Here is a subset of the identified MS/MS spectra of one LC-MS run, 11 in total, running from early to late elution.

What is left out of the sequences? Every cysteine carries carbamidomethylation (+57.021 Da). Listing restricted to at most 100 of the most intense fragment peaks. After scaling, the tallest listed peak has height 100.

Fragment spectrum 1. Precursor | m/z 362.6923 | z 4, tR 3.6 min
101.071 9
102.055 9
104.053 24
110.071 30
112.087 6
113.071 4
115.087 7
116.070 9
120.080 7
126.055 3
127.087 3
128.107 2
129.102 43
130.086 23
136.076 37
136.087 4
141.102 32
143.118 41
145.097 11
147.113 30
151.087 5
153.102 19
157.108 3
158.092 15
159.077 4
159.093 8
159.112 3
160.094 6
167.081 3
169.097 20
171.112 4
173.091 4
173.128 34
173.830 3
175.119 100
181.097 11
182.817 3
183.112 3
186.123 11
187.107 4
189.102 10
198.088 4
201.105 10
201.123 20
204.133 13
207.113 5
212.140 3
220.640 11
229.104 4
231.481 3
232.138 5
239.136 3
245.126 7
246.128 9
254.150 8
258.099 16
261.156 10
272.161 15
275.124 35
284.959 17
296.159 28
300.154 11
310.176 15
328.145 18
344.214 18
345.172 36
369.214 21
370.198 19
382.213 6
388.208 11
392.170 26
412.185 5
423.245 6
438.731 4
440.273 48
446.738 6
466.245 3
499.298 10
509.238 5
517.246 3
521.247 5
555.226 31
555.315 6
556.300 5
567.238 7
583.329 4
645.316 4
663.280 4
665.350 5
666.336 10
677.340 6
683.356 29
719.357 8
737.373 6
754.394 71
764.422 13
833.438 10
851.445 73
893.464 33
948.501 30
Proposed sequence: TVAPMPPAQDHKR
Confidence in the match: high, 99%
PTMs: none; Bond coverage: 9 of 12; Residues the ladder does not order: T1-V2, Q9-D10, H11-K12
Peak identities: 101.071 Imm-Q, 104.053 Imm-M, 110.071 Imm-H, 112.087 Imm-R-NH3, 141.102 int AP-CO, 143.118 int VA-CO, 157.108 y1-H2O+, 158.092 y1-NH3+, 169.097 int AP, 171.112 int VA, 173.128 a2+, 175.119 y1+, 183.112 b2-H2O+, 201.123 b2+, 220.640 y3++, 254.150 b3-H2O+, 272.161 b3+, 369.214 b4+, 412.185 int PAQD, 423.245 y3-NH3+, 440.273 y3+, 466.245 y8-NH3++, 509.238 int PPAQD, 665.350 y5-H2O+, 666.336 y5-NH3+, 677.340 int PAQDHK, 683.356 y5+, 737.373 y6-NH3+, 754.394 y6+, 833.438 y7-H2O+, 851.445 y7+, 948.501 y8+

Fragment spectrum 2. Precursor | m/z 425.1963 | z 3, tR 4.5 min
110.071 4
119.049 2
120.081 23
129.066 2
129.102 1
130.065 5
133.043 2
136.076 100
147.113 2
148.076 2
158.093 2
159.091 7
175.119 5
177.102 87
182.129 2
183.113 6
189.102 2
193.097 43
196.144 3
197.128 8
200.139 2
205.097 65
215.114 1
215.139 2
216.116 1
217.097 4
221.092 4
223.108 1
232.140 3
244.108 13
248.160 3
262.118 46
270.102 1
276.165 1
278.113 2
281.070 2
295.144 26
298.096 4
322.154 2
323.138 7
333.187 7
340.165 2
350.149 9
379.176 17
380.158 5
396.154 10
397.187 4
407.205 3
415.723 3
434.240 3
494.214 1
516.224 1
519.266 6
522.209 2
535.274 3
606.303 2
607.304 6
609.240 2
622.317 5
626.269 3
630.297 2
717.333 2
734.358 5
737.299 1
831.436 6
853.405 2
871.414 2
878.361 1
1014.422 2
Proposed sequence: EICHSQWTGR
Confidence in the match: fairly high, 90%
PTMs: only the fixed ones; Bond coverage: 7 of 9; Residues the ladder does not order: E1-I2, S5-Q6
Peak identities: 110.071 Imm-H, 133.043 Imm-C(cam), 158.093 y1-NH3+, 159.091 Imm-W, 175.119 y1+, 215.114 y2-NH3+, 215.139 a2+, 232.140 y2+, 333.187 y3+, 516.224 y8++, 519.266 y4+, 522.209 b4-H2O+, 609.240 b5-H2O+, 630.297 y5-NH3+, 717.333 y6-NH3+, 734.358 y6+, 737.299 b6-H2O+, 853.405 y7-H2O+, 871.414 y7+, 1014.422 y8-NH3+

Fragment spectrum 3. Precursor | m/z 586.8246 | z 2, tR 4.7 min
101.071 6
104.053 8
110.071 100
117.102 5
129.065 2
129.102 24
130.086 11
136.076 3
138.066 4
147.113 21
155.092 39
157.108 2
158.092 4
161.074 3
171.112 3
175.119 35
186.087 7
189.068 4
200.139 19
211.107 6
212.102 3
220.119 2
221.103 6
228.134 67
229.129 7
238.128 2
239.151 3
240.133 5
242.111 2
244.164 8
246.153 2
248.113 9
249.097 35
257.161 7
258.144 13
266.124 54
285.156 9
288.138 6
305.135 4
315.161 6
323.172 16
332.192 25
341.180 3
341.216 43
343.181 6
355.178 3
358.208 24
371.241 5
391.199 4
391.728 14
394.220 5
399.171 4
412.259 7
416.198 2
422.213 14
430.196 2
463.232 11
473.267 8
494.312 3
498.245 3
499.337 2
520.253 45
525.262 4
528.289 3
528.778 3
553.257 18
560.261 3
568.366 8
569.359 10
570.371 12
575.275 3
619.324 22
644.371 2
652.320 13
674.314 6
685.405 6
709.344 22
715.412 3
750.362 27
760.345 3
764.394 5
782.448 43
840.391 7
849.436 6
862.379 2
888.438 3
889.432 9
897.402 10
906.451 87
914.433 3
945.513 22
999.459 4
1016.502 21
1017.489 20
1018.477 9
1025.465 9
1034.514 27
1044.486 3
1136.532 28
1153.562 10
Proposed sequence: VQYPDAKPVR
Confidence in the match: high, 99%
PTMs: none; Bond coverage: 7 of 9; Residues the ladder does not order: V1-Q2, P8-V9
Peak identities: 101.071 Imm-Q, 136.076 Imm-Y, 157.108 y1-H2O+, 158.092 y1-NH3+, 175.119 y1+, 200.139 a2+, 211.107 b2-NH3+, 228.134 b2+, 257.161 y2-NH3+, 371.241 y3+, 391.199 b3+, 391.728 y7++, 473.267 y8++, 499.337 y4+, 528.289 y9-H2O++, 528.778 y9-NH3++, 570.371 y5+, 674.314 b6+, 685.405 y6+, 782.448 y7+, 945.513 y8+

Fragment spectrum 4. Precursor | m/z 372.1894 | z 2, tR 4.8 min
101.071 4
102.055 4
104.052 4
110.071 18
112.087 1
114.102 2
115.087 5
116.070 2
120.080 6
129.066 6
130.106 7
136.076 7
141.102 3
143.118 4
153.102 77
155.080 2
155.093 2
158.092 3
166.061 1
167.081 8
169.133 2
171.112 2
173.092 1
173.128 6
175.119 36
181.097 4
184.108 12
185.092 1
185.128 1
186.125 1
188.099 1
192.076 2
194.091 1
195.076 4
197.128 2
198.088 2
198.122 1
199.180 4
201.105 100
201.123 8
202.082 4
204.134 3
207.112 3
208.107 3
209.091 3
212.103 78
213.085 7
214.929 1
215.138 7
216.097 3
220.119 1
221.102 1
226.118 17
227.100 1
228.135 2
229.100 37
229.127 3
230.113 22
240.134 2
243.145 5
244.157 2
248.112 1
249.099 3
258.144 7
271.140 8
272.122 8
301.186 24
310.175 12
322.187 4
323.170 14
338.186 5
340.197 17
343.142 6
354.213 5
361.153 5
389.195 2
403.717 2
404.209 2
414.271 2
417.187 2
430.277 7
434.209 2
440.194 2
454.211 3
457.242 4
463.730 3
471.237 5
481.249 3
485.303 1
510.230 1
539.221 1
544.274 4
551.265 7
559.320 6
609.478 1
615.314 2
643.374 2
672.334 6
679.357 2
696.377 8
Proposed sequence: AGASFYK
Confidence in the match: fairly high, 90%
PTMs: none; Bond coverage: 5 of 6; Residues the ladder does not order: Y6-K7
Peak identities: 101.071 a2+, 120.080 Imm-F, 129.066 b2+, 136.076 Imm-Y, 310.175 y2+, 434.209 b5+, 457.242 y3+, 544.274 y4+, 615.314 y5+, 672.334 y6+

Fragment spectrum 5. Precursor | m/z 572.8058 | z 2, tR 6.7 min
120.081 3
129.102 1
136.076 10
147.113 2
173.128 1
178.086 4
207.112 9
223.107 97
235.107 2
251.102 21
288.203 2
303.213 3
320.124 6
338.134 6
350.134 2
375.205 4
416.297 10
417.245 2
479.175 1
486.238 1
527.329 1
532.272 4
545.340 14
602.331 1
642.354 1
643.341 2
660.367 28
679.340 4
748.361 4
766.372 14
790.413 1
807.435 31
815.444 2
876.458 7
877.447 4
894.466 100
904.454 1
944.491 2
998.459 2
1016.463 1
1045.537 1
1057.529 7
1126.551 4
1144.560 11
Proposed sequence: VTENVVQPMK
Confidence in the match: fairly high, 90%
PTMs: none; Bond coverage: 7 of 9; Residues the ladder does not order: N4-V5, P8-M9
Peak identities: 129.102 y1-H2O+, 147.113 y1+, 173.128 a2+, 375.205 y3+, 486.238 y4-NH3+, 602.331 y5+, 642.354 b6+, 815.444 y7+, 944.491 y8+, 1045.537 y9+

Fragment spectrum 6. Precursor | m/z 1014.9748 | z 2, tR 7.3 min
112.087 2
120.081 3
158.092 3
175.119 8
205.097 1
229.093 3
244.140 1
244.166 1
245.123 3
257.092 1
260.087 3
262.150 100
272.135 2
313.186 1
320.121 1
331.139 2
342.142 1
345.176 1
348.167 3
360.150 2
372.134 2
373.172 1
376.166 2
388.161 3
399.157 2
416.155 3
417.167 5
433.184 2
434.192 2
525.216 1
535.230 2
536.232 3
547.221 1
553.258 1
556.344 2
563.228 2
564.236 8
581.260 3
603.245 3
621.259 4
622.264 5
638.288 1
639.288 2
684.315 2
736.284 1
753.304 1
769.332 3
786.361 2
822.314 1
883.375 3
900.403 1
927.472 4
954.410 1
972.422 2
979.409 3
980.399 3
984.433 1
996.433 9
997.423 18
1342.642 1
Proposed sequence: SDGLQWSAEQPCNPSKPK
Confidence in the match: fairly high, 90%
PTMs: only the fixed ones; Bond coverage: 6 of 17; Residues the ladder does not order: S1-G3, Q5-W6, S7-Q10, P11-N13, P14-K16, P17-K18
Peak identities: 244.166 y2+, 260.087 b3+, 345.176 a4+, 373.172 b4+, 556.344 y5+, 927.472 y8+, 1342.642 y12+

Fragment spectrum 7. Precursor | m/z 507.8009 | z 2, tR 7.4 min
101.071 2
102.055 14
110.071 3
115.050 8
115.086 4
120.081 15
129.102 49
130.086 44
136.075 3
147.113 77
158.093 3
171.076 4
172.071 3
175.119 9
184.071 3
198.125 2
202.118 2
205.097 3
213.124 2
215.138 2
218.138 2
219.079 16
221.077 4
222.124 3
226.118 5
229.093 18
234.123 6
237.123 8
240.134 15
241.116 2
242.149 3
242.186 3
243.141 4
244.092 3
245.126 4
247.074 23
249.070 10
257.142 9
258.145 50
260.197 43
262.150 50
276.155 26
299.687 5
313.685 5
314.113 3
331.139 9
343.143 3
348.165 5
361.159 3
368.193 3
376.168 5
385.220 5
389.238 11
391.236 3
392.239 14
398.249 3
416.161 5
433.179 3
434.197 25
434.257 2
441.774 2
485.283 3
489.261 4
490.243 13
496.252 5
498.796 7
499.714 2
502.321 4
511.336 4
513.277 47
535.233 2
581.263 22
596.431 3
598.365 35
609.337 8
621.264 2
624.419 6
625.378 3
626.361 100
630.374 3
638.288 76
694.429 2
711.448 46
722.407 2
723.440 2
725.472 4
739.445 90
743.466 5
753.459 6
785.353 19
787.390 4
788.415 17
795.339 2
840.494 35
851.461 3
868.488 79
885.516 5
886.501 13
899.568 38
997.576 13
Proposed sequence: DRLQLLEK
Confidence in the match: high, 99%
PTMs: none; Bond coverage: 7 of 7; Residues the ladder does not order: none
Peak identities: 101.071 Imm-Q, 102.055 Imm-E, 129.102 y1-H2O+, 130.086 y1-NH3+, 147.113 y1+, 242.149 int LQ, 257.142 b4++, 258.145 y2-H2O+, 276.155 y2+, 313.685 b5++, 368.193 b3-NH3+, 385.220 b3+, 389.238 y3+, 398.249 int RLQ, 441.774 y7-NH3++, 485.283 a4+, 496.252 b4-NH3+, 498.796 p-H2O++, 502.321 y4+, 511.336 int RLQL, 513.277 b4+, 598.365 a5+, 609.337 b5-NH3+, 626.361 b5+, 711.448 a6+, 739.445 b6+, 743.466 y6+, 840.494 a7+, 851.461 b7-NH3+, 868.488 b7+, 899.568 y7+

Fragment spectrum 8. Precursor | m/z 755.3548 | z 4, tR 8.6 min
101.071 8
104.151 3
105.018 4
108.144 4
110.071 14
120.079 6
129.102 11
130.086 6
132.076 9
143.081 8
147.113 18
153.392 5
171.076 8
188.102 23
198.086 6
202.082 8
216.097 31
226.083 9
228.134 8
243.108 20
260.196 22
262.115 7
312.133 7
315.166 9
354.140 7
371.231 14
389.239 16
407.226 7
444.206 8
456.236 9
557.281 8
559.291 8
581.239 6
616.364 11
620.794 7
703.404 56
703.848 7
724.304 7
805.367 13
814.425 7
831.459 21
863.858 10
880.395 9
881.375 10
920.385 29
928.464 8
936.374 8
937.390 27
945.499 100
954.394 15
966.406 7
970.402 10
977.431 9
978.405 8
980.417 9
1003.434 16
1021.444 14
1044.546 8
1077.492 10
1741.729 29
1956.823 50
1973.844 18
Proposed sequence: NTNQNSSAHPPHLNMDDTVNQSNIELK
Confidence in the match: fairly high, 90%
PTMs: none; Bond coverage: 10 of 26; Residues the ladder does not order: N1-T2, N3-H9, P10-D17, T18-V19, N23-I24
Peak identities: 101.071 Imm-Q, 110.071 Imm-H, 129.102 y1-H2O+, 130.086 y1-NH3+, 147.113 y1+, 188.102 a2+, 198.086 b2-H2O+, 202.082 int NS, 216.097 b2+, 228.134 int LN, 243.108 int NQ, 260.196 y2+, 312.133 b3-H2O+, 315.166 int TVN, 371.231 y3-H2O+, 389.239 y3+, 407.226 y7-H2O++, 444.206 int SNIE, 616.364 y5+, 703.404 y6+, 814.425 y7-NH3+, 831.459 y7+, 928.464 y8-NH3+, 937.390 b17++, 945.499 y8+, 954.394 b9+, 1741.729 b16-NH3+, 1956.823 b18-H2O+

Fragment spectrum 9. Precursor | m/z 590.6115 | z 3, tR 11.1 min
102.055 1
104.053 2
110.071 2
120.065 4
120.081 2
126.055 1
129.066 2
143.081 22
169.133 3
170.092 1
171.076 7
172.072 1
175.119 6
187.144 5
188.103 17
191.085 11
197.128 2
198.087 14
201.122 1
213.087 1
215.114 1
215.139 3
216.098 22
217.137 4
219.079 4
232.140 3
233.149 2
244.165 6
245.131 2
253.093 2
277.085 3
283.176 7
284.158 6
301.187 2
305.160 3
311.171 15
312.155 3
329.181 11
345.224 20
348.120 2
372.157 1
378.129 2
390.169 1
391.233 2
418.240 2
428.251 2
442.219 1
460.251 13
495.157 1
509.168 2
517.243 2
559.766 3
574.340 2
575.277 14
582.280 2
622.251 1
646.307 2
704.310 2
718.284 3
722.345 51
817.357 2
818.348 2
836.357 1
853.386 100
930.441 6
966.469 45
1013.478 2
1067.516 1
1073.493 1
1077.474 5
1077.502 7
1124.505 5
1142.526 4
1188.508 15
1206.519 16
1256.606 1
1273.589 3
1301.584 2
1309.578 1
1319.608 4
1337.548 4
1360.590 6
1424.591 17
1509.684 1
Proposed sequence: SMEM[Oxidation]LVEHQAHDILT
Confidence in the match: fairly high, 90%
PTMs: oxidation on M4; Bond coverage: 7 of 14; Residues the ladder does not order: S1-M2, L5-E7, H8-D12
Peak identities: 102.055 y1-H2O+, 104.053 Imm-M, 110.071 Imm-H, 120.065 y1+, 191.085 a2+, 215.139 y2-H2O+, 219.079 b2+, 233.149 y2+, 348.120 b3+, 495.157 b4+, 818.348 b7-H2O+, 836.357 b7+, 1360.590 b12-CH4SO+, 1424.591 b12+
Apparently also in the isolation window: NTIMFDDIGR (2+, m/z 591.28): 175.119 y1+, 216.098 b2+, 232.140 y2+, 329.181 b3+, 345.224 y3+, 460.251 y4+, 575.277 y5+, 722.345 y6+, 853.386 y7+, 966.469 y8+, 1067.516 y9+

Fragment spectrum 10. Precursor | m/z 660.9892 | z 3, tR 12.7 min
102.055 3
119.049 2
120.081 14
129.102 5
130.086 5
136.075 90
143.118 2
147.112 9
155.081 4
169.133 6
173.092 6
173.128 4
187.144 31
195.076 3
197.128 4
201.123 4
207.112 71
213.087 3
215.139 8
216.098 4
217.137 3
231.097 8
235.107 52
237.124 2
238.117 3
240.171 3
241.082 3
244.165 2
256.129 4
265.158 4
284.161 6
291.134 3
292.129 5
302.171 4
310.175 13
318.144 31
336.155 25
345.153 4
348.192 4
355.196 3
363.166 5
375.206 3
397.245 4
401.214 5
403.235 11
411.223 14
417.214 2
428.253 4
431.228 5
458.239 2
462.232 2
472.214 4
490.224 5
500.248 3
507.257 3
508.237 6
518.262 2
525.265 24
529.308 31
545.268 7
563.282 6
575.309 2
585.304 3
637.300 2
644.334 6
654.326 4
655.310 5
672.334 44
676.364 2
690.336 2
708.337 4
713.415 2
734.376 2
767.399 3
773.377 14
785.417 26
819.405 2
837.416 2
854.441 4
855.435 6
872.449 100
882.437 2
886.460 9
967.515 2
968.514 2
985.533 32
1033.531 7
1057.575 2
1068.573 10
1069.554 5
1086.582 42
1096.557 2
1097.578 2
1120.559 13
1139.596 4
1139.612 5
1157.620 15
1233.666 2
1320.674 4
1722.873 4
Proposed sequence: EEPGTFSISFIEDPERK
Confidence in the match: fairly high, 90%
PTMs: none; Bond coverage: 10 of 16; Residues the ladder does not order: P3-T5, S7-I8, P14-R16
Peak identities: 102.055 a1+, 120.081 Imm-F, 129.102 y1-H2O+, 130.086 y1-NH3+, 147.112 y1+, 231.097 a2+, 241.082 b2-H2O+, 265.158 y4++, 529.308 y4+, 644.334 y5+, 655.310 p-NH3+++, 734.376 y12++, 773.377 y6+, 886.460 y7+, 1033.531 y8+, 1120.559 y9+, 1320.674 y11+, 1722.873 y15+

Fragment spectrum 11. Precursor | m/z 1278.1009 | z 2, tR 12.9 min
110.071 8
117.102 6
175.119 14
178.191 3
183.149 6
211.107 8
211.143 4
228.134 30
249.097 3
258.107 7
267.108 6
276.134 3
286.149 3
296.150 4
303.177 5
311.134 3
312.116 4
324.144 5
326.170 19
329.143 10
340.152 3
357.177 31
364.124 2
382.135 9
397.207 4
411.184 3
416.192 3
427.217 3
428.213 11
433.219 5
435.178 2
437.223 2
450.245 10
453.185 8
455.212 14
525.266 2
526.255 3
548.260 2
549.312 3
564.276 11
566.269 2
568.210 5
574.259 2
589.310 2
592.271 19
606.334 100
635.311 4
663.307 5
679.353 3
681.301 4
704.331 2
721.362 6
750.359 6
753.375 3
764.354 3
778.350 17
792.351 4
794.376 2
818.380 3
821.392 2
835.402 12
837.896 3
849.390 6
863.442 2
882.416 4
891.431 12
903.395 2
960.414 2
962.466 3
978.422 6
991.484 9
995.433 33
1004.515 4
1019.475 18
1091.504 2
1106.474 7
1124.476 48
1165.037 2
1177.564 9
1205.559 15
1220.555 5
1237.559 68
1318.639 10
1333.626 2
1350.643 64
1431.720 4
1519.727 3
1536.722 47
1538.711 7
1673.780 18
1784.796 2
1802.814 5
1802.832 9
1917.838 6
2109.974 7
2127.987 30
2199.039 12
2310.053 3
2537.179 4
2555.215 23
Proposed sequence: VQEAPIDEHWIIECNDGVFQR
Confidence in the match: high, 99%
PTMs: only the fixed ones; Bond coverage: 19 of 20; Residues the ladder does not order: V1-Q2
Peak identities: 110.071 Imm-H, 175.119 y1+, 183.149 int PI-CO, 211.107 b2-NH3+, 211.143 int PI, 228.134 b2+, 249.097 int EH-H2O, 258.107 int QE, 267.108 int EH, 276.134 int FQ, 286.149 y2-NH3+, 296.150 int HW-CO, 303.177 y2+, 311.134 int QEA-H2O, 324.144 int HW, 326.170 int PID, 329.143 int QEA, 340.152 b3-NH3+, 357.177 b3+, 364.124 int DEH-H2O, 382.135 int DEH, 397.207 int APID, 411.184 b4-NH3+, 428.213 b4+, 433.219 y3-NH3+, 435.178 int EHW-H2O, 450.245 y3+, 453.185 int EHW, 455.212 int PIDE, 525.266 b5+, 549.312 y4+, 566.269 int EHWI, 568.210 int DEHW, 589.310 y5-NH3+, 592.271 int PIDEH, 606.334 y5+, 704.331 y6-NH3+, 721.362 y6+, 753.375 b7+, 778.350 int PIDEHW, 818.380 y7-NH3+, 835.402 y7+, 882.416 b8+, 991.484 a9+, 995.433 y8+, 1019.475 b9+, 1091.504 y18-NH3++, 1106.474 y9-H2O+, 1124.476 y9+, 1177.564 a10+, 1205.559 b10+, 1237.559 y10+, 1318.639 b11+, 1333.626 y11-NH3+, 1350.643 y11+, 1431.720 b12+, 1536.722 y12+, 1673.780 y13+, 1802.832 y14+, 1917.838 y15+, 2109.974 y17-H2O+, 2127.987 y17+, 2199.039 y18+, 2310.053 y19-H2O+

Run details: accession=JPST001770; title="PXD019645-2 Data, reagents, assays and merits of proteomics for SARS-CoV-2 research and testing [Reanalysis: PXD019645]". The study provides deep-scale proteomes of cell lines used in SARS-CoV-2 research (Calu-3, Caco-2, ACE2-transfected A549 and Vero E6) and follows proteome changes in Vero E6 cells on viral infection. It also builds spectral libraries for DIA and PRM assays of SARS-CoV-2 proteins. The digestion used trypsin. Instrument for these spectra: Orbitrap Fusion Lumos.